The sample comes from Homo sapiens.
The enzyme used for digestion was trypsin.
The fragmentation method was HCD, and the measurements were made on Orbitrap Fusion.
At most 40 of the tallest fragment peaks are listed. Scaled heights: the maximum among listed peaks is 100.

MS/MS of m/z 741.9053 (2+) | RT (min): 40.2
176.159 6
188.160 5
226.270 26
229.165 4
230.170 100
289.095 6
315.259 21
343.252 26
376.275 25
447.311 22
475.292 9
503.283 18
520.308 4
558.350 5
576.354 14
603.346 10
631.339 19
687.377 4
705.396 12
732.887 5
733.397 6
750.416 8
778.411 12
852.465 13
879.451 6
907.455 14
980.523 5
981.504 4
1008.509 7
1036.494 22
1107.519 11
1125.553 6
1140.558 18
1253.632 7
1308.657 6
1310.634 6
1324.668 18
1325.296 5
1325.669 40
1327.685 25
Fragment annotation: 376.275 y1; 447.311 y2; 576.354 y3; 705.396 y4; 852.465 y5; 980.523 y6; 1140.558 y7; 343.252 b1; 503.283 b2; 631.339 b3; 778.411 b4; 907.455 b5; 1036.494 b6; 315.259 a1; 475.292 a2; 603.346 a3; 750.416 a4; 733.397 p-NH3²⁺; 289.095 int(C(+57.02)Q); 230.170 tag ion
ID: (+229.16)-LC(+57.02)QFEEAK(+229.16)
Chance of being right: 99%
Modifications: a TMT 6/10/11-plex tag on the N-terminus, carbamidomethylation on C2 and a TMT 6/10/11-plex tag on K8
Chemical formula: C60[13C]8H109N13[15N]2O19S
Precursor error: +0.4 ppm
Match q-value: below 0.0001
Source protein: Sperm-associated antigen 1 (SPAG1, Q07617)
Residues: 670-677
Neutral mass: 1481.796 Da
Order not shown by the fragments: none